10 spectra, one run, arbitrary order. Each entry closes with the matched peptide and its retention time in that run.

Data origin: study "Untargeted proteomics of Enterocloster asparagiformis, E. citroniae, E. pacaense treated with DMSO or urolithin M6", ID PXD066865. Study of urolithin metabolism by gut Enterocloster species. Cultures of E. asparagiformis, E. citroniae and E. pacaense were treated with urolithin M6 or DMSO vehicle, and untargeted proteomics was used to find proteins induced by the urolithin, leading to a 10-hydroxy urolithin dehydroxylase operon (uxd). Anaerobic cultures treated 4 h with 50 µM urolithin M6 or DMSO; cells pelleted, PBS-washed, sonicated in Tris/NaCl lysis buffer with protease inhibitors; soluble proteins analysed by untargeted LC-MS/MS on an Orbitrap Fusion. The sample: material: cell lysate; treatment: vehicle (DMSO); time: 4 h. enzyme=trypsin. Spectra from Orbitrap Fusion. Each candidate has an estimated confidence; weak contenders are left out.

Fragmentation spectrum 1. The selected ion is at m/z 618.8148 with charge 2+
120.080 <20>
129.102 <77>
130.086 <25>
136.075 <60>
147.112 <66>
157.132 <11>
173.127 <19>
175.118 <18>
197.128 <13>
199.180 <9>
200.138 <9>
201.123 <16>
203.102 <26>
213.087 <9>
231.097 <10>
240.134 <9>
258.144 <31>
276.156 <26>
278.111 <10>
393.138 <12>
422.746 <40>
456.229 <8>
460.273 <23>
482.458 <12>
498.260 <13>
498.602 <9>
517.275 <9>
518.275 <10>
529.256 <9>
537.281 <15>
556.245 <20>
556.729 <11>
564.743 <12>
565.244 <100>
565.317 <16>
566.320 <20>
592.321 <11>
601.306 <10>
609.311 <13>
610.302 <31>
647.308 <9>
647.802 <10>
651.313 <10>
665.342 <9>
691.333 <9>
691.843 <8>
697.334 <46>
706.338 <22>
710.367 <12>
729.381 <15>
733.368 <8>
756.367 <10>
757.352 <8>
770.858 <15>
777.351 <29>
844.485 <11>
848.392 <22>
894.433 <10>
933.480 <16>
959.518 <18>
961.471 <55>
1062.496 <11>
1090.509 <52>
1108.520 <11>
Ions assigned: 129.102 = y1-H2O+; 130.086 = y1-NH3+; 136.075 = imm(Y); 147.112 = y1+; 258.144 = y2-H2O+; 276.156 = y2+; 278.111 = b2+; 393.138 = b3+; 422.746 = y7++; 460.273 = y4+; 537.281 = y9++; 610.302 = parent-NH3++; 777.351 = b6+; 844.485 = y7+; 848.392 = b7+; 933.480 = a8+; 959.518 = y8+; 961.471 = b8+; 1090.509 = b9+
Putative peptide: YNDLRDALEK
Conf.: 99%
Close rivals: -
Elution time: 66.2 minutes

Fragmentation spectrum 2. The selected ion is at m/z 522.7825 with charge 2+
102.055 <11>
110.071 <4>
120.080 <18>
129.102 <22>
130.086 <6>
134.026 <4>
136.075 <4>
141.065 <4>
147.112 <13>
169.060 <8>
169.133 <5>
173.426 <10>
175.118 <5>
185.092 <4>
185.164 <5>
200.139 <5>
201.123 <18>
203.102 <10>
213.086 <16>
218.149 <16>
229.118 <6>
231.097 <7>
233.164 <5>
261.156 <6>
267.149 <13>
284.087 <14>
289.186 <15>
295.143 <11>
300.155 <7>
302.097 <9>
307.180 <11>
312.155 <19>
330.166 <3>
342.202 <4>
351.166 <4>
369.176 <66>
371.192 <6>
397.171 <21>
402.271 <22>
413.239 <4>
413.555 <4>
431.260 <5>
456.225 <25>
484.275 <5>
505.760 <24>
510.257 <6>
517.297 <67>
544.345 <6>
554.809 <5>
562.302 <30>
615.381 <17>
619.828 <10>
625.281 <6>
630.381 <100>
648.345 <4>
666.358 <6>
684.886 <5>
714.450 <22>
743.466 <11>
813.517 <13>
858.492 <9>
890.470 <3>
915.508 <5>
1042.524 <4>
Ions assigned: 102.055 = a1+; 129.102 = y1-H2O+; 130.086 = y1-NH3+; 147.112 = y1+; 169.060 = b2-H2O+; 200.139 = y2-H2O+; 201.123 = y2-NH3+; 218.149 = y2+; 229.118 = int(DI); 284.087 = b3-H2O+; 289.186 = y3+; 300.155 = int(DLA); 302.097 = b3+; 307.180 = y6-NH3++; 342.202 = int(DIL); 371.192 = int(DLAA); 397.171 = b4-H2O+; 402.271 = y4+; 413.239 = int(LDLA); 510.257 = b5-H2O+; 517.297 = y5+; 625.281 = b6-H2O+; 630.381 = y6+; 743.466 = y7+; 858.492 = y8+; 915.508 = y9+
Putative peptide: EGDILDLAAK
Conf.: 99%
Close rivals: -
Elution time: 93.6 minutes

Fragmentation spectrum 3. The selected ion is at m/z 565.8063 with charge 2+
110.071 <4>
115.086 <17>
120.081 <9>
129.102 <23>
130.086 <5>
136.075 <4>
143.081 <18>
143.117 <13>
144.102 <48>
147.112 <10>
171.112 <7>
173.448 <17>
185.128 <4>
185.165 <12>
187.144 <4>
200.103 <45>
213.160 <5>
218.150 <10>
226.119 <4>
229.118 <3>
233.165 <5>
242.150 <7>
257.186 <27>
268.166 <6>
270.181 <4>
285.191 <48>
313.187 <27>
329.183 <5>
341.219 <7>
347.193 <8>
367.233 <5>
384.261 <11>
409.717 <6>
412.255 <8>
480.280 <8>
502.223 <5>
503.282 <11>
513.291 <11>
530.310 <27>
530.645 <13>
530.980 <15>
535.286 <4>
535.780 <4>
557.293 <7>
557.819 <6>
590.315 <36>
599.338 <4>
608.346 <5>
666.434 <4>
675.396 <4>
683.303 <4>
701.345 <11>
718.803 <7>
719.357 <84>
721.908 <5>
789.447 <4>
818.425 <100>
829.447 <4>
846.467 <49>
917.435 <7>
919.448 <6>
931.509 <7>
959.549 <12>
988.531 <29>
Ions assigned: 115.086 = a2+; 129.102 = y1-H2O+; 130.086 = y1-NH3+; 143.081 = b2+; 143.117 = int(GL-CO); 147.112 = y1+; 171.112 = int(GL); 185.165 = int(LV-CO); 200.103 = b3+; 213.160 = int(LV); 218.150 = y2+; 229.118 = int(VE); 242.150 = int(AGL); 270.181 = int(GLV); 285.191 = a4+; 313.187 = b4+; 329.183 = y3-H2O+; 341.219 = int(AGLV); 347.193 = y3+; 384.261 = a5+; 409.717 = y8++; 412.255 = b5+; 503.282 = y5+; 557.293 = parent-NH3++; 590.315 = y6+; 701.345 = y7-H2O+; 719.357 = y7+; 818.425 = y8+; 931.509 = y9+; 988.531 = y10+
Putative peptide: AAGLVESGVEAK
Conf.: 99%
Close rivals: -
Elution time: 55.5 minutes

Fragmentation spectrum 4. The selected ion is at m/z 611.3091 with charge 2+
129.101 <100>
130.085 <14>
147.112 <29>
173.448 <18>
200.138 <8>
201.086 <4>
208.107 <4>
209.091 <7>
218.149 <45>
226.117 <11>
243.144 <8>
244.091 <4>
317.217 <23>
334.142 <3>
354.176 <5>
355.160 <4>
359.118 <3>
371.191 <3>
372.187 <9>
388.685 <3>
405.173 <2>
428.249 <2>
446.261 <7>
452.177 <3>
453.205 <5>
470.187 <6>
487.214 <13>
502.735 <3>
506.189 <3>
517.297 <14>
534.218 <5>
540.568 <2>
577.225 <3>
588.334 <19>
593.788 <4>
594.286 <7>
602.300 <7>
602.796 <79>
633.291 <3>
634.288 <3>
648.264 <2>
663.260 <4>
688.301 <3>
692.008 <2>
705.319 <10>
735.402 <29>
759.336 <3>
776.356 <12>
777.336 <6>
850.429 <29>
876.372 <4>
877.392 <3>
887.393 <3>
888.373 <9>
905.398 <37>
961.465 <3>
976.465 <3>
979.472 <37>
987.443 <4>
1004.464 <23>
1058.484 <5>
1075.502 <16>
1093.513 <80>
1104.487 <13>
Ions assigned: 129.101 = y1-H2O+; 130.085 = y1-NH3+; 147.112 = y1+; 200.138 = y2-H2O+; 201.086 = int(AE); 218.149 = y2+; 226.117 = b2-NH3+; 243.144 = b2+; 244.091 = int(NE); 317.217 = y3+; 354.176 = b3-H2O+; 355.160 = b3-NH3+; 359.118 = int(NED); 371.191 = int(AAEV); 372.187 = b3+; 388.685 = b7++; 405.173 = int(DFAA); 428.249 = y4-H2O+; 446.261 = y4+; 453.205 = b8++; 470.187 = b4-NH3+; 487.214 = b4+; 502.735 = b9++; 506.189 = int(NEDF); 517.297 = y5+; 588.334 = y6+; 602.300 = parent-H2O++; 602.796 = parent-NH3++; 705.319 = b6+; 735.402 = y7+; 759.336 = b7-NH3+; 776.356 = b7+; 850.429 = y8+; 887.393 = b8-H2O+; 888.373 = b8-NH3+; 905.398 = b8+; 961.465 = y9-H2O+; 976.465 = a9+; 979.472 = y9+; 987.443 = b9-NH3+; 1004.464 = b9+; 1058.484 = b10-NH3+; 1075.502 = b10+; 1093.513 = y10+
Putative peptide: KNEDFAAEVAK
Conf.: 99%
Close rivals: -
Elution time: 50.9 minutes

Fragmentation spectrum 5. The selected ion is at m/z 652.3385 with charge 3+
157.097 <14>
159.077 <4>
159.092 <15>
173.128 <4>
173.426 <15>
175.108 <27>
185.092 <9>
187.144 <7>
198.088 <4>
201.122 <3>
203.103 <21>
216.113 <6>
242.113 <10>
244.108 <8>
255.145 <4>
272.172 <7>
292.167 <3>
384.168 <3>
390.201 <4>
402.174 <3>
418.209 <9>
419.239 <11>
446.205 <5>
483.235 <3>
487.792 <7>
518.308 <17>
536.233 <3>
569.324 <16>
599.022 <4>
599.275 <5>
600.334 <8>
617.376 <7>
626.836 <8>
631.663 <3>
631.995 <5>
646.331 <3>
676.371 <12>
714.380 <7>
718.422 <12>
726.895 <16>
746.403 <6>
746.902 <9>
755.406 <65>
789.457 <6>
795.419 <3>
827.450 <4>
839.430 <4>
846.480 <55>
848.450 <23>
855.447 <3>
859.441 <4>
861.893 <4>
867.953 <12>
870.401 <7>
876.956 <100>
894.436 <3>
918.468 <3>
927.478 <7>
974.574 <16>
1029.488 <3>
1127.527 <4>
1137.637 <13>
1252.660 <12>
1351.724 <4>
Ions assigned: 159.077 = int(TG); 159.092 = imm(W); 173.128 = int(TV-CO); 175.108 = a2+; 185.092 = b2-H2O+; 201.122 = int(TV); 203.103 = b2+; 216.113 = int(GW-CO); 242.113 = b3-H2O+; 244.108 = int(GW); 255.145 = y2-NH3+; 272.172 = y2+; 292.167 = int(YK); 402.174 = int(TGWG); 418.209 = a4+; 419.239 = y3+; 446.205 = b4+; 487.792 = y9++; 518.308 = y4+; 569.324 = y10++; 617.376 = y5+; 626.836 = y11++; 646.331 = parent-H2O+++; 676.371 = y12++; 718.422 = y6+; 726.895 = y13++; 746.403 = y14-H2O++; 746.902 = y14-H2O++ M+1; 755.406 = y14++; 789.457 = y7+; 846.480 = y8+; 848.450 = y15++; 867.953 = y16-H2O++; 876.956 = y16++; 918.468 = y17-H2O++; 927.478 = y17++; 974.574 = y9+; 1137.637 = y10+; 1252.660 = y11+; 1351.724 = y12+
Putative peptide: TTGWGTVDYKGATVVFPR
Conf.: 99%
Close rivals: -
Elution time: 102.8 minutes

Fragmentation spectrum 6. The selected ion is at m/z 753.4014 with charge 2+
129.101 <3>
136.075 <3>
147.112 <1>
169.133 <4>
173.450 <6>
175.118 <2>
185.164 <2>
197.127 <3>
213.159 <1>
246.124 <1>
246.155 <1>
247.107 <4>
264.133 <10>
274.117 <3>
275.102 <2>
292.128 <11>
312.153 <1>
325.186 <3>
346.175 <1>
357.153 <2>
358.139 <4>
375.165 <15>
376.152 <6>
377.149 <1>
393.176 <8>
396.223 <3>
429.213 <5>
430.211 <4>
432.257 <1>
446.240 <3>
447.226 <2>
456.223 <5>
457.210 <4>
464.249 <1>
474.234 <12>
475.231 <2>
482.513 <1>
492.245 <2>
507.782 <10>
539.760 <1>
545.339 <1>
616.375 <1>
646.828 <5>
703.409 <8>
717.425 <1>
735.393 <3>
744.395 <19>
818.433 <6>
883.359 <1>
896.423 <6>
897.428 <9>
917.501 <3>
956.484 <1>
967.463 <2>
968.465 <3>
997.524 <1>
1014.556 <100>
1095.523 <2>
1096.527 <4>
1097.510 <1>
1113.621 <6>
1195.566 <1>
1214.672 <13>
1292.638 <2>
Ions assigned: 136.075 = imm(Y); 169.133 = int(VP-CO); 175.118 = y1+; 197.127 = int(VP); 264.133 = a2+; 274.117 = b2-H2O+; 275.102 = b2-NH3+; 292.128 = b2+; 312.153 = int(PVD); 375.165 = b3-H2O+; 376.152 = b3-NH3+; 393.176 = b3+; 432.257 = y4+; 464.249 = a4+; 474.234 = b4-H2O+; 492.245 = b4+; 507.782 = y10++; 545.339 = y5+; 616.375 = y6+; 703.409 = y7+; 744.395 = parent-H2O++; 818.433 = y8+; 917.501 = y9+; 997.524 = y10-NH3+; 1014.556 = y10+; 1113.621 = y11+; 1214.672 = y12+
Putative peptide: QYTVPVDSALASVR
Conf.: 99%
Close rivals: -
Elution time: 98.2 minutes

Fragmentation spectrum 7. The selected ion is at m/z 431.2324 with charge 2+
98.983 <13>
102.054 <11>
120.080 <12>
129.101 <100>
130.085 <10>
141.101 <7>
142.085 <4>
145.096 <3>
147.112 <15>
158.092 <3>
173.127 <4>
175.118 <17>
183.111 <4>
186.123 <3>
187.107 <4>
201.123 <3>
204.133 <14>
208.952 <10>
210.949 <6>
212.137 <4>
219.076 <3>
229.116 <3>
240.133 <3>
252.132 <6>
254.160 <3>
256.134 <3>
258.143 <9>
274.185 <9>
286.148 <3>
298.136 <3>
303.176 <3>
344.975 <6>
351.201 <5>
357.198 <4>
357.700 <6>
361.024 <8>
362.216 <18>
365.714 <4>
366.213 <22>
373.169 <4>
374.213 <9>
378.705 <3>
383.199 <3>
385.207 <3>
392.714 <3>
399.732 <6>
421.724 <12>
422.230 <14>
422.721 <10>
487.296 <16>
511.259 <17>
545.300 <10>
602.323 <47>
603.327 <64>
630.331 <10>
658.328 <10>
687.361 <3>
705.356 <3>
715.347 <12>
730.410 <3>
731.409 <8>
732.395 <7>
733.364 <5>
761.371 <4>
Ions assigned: 102.054 = imm(E); 120.080 = imm(F); 129.101 = y1-H2O+; 130.085 = y1-NH3+; 147.112 = y1+; 186.123 = y2-H2O+; 187.107 = y2-NH3+; 204.133 = y2+; 240.133 = y4++; 254.160 = b2+; 256.134 = b4++; 351.201 = y3+; 383.199 = b3+; 422.230 = parent-H2O++; 422.721 = parent-NH3++; 511.259 = b4+; 630.331 = a5+; 658.328 = b5+; 705.356 = y6+; 715.347 = b6+
Putative peptide: RPEQFGK
Conf.: 99%
Close rivals: -
Elution time: 24.4 minutes

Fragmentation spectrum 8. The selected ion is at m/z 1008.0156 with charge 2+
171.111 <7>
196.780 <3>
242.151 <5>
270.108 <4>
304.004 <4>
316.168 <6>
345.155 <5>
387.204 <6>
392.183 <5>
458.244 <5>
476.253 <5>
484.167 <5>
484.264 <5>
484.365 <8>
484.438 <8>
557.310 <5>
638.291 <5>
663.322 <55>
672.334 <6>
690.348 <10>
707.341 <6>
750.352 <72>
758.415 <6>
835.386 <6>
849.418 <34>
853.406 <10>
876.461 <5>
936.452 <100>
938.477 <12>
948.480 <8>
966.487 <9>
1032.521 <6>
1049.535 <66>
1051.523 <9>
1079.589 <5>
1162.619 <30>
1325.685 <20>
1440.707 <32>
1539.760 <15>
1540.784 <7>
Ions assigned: 171.111 = b2+; 242.151 = b3+; 392.183 = int(DYL); 458.244 = b5-H2O+; 476.253 = b5+; 557.310 = b6-H2O+; 663.322 = y6+; 672.334 = b7-H2O+; 690.348 = b7+; 750.352 = y7+; 835.386 = b8-H2O+; 849.418 = y8+; 853.406 = b8+; 936.452 = y9+; 948.480 = b9-H2O+; 966.487 = b9+; 1032.521 = y10-NH3+; 1049.535 = y10+; 1079.589 = b10+; 1162.619 = y11+; 1325.685 = y12+; 1440.707 = y13+; 1539.760 = y14+
Putative peptide: LGASFVDYLLSVSPGGYNR
Conf.: 99%
Close rivals: -
Elution time: 149.7 minutes

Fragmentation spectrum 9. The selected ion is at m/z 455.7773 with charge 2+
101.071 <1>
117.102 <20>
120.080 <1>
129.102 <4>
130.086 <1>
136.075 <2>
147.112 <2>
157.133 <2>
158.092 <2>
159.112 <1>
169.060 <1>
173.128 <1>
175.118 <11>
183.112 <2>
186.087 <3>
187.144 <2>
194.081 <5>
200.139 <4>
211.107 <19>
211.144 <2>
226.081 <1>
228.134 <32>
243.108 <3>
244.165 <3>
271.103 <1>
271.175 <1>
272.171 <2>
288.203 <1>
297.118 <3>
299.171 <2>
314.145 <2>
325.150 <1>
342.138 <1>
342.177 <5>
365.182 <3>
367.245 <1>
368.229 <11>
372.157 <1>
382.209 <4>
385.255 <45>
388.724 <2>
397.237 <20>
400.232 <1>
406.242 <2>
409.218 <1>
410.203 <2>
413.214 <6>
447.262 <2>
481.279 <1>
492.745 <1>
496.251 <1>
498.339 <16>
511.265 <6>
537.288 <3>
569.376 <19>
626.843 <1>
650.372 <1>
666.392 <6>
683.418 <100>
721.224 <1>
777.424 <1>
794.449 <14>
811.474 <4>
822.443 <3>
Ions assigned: 101.071 = imm(Q); 158.092 = y1-NH3+; 175.118 = y1+; 186.087 = int(NA); 200.139 = a2+; 211.107 = b2-NH3+; 211.144 = int(IP); 228.134 = b2+; 243.108 = int(QN); 271.175 = y2-NH3+; 288.203 = y2+; 299.171 = int(NAI); 314.145 = int(QNA); 325.150 = b3-NH3+; 342.177 = b3+; 367.245 = y3-H2O+; 368.229 = y3-NH3+; 385.255 = y3+; 406.242 = y7++; 413.214 = b4+; 447.262 = parent-NH3++; 498.339 = y4+; 569.376 = y5+; 666.392 = y6-NH3+; 683.418 = y6+; 794.449 = y7-NH3+; 811.474 = y7+
Putative peptide: VQNAIPLR
Conf.: 99%
Close rivals: -
Elution time: 58.7 minutes

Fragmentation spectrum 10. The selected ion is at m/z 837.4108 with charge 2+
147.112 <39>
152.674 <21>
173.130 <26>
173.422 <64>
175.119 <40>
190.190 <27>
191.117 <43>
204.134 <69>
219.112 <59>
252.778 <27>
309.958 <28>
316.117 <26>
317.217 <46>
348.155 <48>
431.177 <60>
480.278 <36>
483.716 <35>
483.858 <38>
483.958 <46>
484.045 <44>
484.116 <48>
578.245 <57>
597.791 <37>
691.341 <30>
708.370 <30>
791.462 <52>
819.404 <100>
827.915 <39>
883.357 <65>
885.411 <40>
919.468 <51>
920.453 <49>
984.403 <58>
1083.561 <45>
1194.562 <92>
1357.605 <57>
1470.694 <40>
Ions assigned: 147.112 = y1+; 191.117 = a2+; 204.134 = y2+; 219.112 = b2+; 317.217 = y3+; 480.278 = y4+; 791.462 = y7+; 883.357 = b7+; 984.403 = b8+; 1357.605 = b11+; 1470.694 = b12+
Putative peptide: AFRDDYDTPIYLGK
Conf.: 99%
Close rivals: -
Elution time: 90.6 minutes